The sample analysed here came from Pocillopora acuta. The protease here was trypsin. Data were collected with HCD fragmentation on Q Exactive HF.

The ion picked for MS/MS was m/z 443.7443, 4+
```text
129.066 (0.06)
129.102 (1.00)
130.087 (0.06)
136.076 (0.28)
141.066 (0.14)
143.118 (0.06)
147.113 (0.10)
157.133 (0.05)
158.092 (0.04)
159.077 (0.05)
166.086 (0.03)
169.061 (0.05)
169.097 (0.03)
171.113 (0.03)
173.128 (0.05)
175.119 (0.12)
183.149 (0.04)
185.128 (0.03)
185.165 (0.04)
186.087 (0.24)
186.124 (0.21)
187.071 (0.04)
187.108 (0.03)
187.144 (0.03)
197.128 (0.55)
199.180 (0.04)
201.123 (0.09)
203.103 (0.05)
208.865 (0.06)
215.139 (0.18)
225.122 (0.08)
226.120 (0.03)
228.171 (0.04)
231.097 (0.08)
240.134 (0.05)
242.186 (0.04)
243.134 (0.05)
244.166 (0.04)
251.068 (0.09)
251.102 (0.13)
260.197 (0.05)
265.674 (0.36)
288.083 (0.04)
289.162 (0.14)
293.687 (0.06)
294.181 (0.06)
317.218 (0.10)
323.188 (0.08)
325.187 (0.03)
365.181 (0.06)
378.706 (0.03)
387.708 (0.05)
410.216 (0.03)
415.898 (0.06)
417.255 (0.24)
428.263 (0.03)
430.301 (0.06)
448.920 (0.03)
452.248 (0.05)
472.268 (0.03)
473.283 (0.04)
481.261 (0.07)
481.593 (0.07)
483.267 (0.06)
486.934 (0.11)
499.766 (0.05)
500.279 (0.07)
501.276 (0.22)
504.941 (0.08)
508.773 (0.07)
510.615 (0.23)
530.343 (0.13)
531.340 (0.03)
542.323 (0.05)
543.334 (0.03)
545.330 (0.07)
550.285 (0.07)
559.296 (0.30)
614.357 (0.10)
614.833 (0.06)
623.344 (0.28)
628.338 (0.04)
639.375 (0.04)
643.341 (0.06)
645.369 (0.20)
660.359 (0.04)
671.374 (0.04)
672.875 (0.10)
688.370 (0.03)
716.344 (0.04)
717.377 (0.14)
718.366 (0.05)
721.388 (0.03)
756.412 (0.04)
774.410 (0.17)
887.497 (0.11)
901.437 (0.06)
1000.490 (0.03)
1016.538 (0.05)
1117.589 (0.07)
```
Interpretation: ELANVKTELEDLKNR
Confidence: 0.99
Other candidates: none close
Mods: none; Monoisotopic mass: 1770.9476 Da; Share of listed intensity explained: 37%; From protein: Uncharacterized protein (pdam_00000238, A0A3M6UX60); Protein positions: 277-291; Observed mass: 1770.948 Da; Order taken from the database: E1-L2
Fragment assignments: 265.674 y4++, 559.296 y9++, 623.344 y10++, 417.255 y3+, 510.615 y13+++, 645.369 y5+, 215.139 a2+, 774.410 y6+, 289.162 y2+, 530.343 y4+, 175.119 y1+, 486.934 y12+++, 887.497 y7+, 672.875 y11++, 225.122 b2-H2O+, 323.188 y5++, 508.773 y8++, 550.285 y9-H2O++, 1117.589 y9+, 614.833 y10-NH3++, 415.898 y10+++, 387.708 y6++, 1016.538 y8+, 499.766 y8-H2O++, 243.134 b2+, 628.338 y5-NH3+, 158.092 y1-NH3+, 448.920 y11+++, 378.706 y6-H2O++, 721.388 y12-NH3++